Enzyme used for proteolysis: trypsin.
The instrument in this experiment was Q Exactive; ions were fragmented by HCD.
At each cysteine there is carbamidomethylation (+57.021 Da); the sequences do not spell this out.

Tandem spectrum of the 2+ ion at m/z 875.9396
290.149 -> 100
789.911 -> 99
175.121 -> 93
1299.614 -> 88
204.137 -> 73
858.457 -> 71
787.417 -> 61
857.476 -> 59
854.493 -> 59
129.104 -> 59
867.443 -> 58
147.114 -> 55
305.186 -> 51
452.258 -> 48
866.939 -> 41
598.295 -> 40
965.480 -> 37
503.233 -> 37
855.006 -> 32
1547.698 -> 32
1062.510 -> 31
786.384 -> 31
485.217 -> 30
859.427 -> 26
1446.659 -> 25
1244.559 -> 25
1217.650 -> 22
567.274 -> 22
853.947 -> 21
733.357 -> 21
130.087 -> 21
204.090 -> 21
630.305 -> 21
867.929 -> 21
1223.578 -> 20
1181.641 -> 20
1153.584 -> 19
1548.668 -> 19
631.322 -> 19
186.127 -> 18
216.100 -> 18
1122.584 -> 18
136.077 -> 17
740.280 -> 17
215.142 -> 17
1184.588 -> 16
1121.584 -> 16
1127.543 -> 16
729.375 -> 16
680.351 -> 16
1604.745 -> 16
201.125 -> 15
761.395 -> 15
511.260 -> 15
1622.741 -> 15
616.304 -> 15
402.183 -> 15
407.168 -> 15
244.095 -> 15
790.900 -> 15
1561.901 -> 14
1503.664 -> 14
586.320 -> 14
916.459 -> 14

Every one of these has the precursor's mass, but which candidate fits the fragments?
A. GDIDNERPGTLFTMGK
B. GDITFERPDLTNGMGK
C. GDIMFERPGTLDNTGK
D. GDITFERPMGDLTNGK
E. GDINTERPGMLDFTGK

Selected: E, GDINTERPGMLDFTGK. Matched b and y ions stand at 6 for A, 7 for B, 8 for C, 7 for D and 16 for E.

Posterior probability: 0.99
Identified fragments: {"129.104": "y1-H2O", "130.087": "y1-NH3", "147.114": "y1", "186.127": "y2-H2O", "204.137": "y2", "305.186": "y3", "452.258": "y4", "567.274": "y5", "680.351": "y6", "733.357": "y13++", "786.384": "b7", "789.911": "y14++", "866.939": "prec-H2O++", "867.443": "prec-H2O++ isotope", "965.480": "y9", "1121.584": "y10", "1122.584": "y10 isotope", "1184.588": "b11", "1299.614": "b12", "1446.659": "b13", "1547.698": "b14", "1604.745": "b15"}